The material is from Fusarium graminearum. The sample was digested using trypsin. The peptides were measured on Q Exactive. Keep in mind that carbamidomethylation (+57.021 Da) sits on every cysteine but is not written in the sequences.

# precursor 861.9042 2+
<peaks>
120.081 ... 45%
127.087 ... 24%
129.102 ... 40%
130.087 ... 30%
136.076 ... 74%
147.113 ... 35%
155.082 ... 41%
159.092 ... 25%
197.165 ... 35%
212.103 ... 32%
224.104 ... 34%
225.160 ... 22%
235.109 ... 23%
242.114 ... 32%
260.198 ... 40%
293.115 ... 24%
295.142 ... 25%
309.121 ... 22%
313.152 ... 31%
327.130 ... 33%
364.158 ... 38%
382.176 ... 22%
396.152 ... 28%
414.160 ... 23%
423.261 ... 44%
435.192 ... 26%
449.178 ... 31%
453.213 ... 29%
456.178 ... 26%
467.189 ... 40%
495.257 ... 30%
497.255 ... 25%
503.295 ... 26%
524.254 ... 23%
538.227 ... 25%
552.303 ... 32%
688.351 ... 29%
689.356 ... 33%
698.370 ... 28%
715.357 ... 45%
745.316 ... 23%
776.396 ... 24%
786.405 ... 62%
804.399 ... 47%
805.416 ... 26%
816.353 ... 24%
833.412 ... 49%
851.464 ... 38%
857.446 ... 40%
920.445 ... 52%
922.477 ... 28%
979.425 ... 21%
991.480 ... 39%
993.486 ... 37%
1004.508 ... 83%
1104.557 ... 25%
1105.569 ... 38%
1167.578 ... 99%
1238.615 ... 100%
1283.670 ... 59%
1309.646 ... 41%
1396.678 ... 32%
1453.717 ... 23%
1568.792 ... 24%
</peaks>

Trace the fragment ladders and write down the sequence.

With a charge of 2+, the precursor at m/z 861.9042 amounts to 1721.794 Da as a neutral molecule.

Reading from the C-terminal end, the y series starts at water plus a proton (19.018):
y1 147.113: +128.095 = K
y2 260.198: +113.085 = L/I
y3 423.261: +163.063 = Y
y4 552.303: +129.042 = E
y5 715.357: +163.054 = Y
y6 786.405: +71.048 = A
y7 857.446: +71.041 = A
y8 1004.508: +147.062 = F
y9 1167.578: +163.070 = Y
y10 1238.615: +71.037 = A
y11 1309.646: +71.031 = A
y12 1396.678: +87.032 = S
y13 1453.717: +57.039 = G
From: last y ion; to: whole peptide (MH+); difference: 269.08 = an open gap

Reading the b ions from the N-terminus, with a proton (1.007) as the start:
b ion 327.130: +326.123 = tentatively Y + Y
b ion 414.160: +87.030 = S

That gives [269.08 Da]GSAAYFAAYEYLK; these steps do not settle the rest. Read L as L or I.

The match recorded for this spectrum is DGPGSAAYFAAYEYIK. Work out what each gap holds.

269.08: DGP, 269.101 by calculation
Whole peptide: calculated 1721.794 Da, measured 1721.794.

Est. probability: 99%
What each peak is: 120.081 (imm(F)), 127.087 (int(GP-28)), 129.102 (y1-18), 130.087 (y1-17), 136.076 (imm(Y)), 147.113 (y1), 155.082 (int(GP)), 212.103 (int(GPG)), 235.109 (int(AY)), 242.114 (a3), 260.198 (y2), 293.115 (int(YE)), 309.121 (b4-18), 313.152 (int(PGSA)), 327.130 (b4), 382.176 (int(AYF)), 396.152 (b5-18), 414.160 (b5), 423.261 (y3), 435.192 (int(AAYE)), 453.213 (int(AAYF)), 456.178 (int(YEY)), 467.189 (b6-18), 538.227 (b7-18), 552.303 (y4), 715.357 (y5), 786.405 (y6), 804.399 (y15^2), 857.446 (y7), 1004.508 (y8), 1167.578 (y9), 1238.615 (y10), 1309.646 (y11), 1396.678 (y12), 1453.717 (y13)